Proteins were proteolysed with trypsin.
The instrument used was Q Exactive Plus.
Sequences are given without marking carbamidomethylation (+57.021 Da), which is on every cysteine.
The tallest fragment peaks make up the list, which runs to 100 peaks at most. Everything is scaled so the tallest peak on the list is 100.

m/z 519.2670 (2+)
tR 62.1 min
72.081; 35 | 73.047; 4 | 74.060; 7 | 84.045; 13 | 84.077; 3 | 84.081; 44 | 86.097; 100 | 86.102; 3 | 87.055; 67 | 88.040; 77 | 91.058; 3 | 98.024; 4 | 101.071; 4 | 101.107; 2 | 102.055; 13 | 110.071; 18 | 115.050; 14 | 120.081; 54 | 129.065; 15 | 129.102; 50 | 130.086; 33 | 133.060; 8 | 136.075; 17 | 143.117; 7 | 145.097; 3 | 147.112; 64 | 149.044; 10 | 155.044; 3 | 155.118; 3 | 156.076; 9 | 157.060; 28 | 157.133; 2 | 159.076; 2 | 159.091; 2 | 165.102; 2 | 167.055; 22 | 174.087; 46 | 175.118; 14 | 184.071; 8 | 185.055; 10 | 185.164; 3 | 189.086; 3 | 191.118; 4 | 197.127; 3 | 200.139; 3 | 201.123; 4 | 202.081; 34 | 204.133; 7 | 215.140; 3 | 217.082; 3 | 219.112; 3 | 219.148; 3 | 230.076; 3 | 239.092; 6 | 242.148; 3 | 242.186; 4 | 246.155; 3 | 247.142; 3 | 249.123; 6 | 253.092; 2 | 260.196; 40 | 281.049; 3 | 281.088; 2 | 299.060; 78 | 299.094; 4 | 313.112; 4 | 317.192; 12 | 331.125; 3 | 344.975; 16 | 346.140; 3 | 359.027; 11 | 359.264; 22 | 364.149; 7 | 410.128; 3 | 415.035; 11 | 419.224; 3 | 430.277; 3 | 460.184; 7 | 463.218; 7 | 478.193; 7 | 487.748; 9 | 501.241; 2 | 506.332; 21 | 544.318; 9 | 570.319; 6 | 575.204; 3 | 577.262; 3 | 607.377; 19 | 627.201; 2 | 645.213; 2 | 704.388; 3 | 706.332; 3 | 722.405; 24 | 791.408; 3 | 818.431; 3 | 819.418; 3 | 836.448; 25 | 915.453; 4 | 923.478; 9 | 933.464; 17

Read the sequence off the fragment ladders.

Precursor m/z 519.2670, charge 2+, neutral mass 1036.519 Da.

y-ion series, C-terminus onward, starting at 19.018 (water plus a proton):
y1 147.112: +128.094 = K
y2 260.196: +113.084 = L/I
y3 359.264: +99.068 = V
y4 506.332: +147.068 = F
y5 607.377: +101.045 = T
y6 722.405: +115.028 = D
y7 836.448: +114.043 = N
y8 923.478: +87.030 = S
Taking the last y ion from MH+ leaves 114.05 = N

Calculated mass 1036.519 Da; matched peptide NSNDTFVLK. The masses do not tell L from I, so that choice is not read from the ladders.

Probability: 0.99
Assignments:
72.081,Imm-V
74.060,Imm-T
84.081,Imm-K-NH3
86.097,Imm-L/I
87.055,a_1+
88.040,Imm-D
101.107,Imm-K
120.081,Imm-F
129.102,y_1-H2O+
130.086,y_1-NH3+
147.112,y_1+
174.087,a_2+
184.071,b_2-H2O+
185.055,b_2-NH3+
189.086,int. DT-CO
202.081,b_2+
217.082,int. DT
219.148,int. FV-CO
230.076,int. ND
242.186,y_2-H2O+
247.142,int. FV
249.123,int. TF
260.196,y_2+
299.094,b_3-NH3+
313.112,int. NDT-H2O
331.125,int. NDT
346.140,int. DTF-H2O
359.264,y_3+
364.149,int. DTF
463.218,int. DTFV
478.193,int. NDTF
506.332,y_4+
607.377,y_5+
704.388,y_6-H2O+
722.405,y_6+
818.431,y_7-H2O+
819.418,y_7-NH3+
836.448,y_7+
923.478,y_8+